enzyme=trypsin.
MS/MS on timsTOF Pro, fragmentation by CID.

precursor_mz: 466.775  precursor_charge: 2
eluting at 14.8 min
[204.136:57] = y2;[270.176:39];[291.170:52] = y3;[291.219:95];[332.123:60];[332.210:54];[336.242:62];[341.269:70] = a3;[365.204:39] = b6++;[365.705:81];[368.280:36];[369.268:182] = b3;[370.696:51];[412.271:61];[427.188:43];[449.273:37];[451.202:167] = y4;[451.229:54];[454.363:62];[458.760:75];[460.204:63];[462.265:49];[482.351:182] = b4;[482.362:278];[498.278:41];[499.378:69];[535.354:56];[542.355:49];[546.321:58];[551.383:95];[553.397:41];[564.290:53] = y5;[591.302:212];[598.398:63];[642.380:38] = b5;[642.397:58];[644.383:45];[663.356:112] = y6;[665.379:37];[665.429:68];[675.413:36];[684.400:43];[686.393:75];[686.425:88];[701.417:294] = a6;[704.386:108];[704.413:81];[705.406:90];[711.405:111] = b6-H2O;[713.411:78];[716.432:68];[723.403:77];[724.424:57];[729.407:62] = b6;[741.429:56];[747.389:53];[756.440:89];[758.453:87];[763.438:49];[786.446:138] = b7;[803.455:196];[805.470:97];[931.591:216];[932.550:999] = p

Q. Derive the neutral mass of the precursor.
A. 931.535 Da, the result of (m/z minus 1.00728) times 2.

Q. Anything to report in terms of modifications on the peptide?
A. Yes, list carbamidomethylation on C5.

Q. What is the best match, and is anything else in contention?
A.
1. RLVLC[Carbamidomethyl]SGK: 90%

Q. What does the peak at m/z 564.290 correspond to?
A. m/z: 564.290 | Ion: y5 | Description: the last 5 residues (LCSGK), charge 1+

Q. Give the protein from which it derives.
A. 2-oxoglutarate dehydrogenase, mitochondrial (AT9943_LOCUS23167, A0A7G2FPY4), residues 897 to 904 (shared; other genes: 7).

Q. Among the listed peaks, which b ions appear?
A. b3, b4, b5, b6 and b7.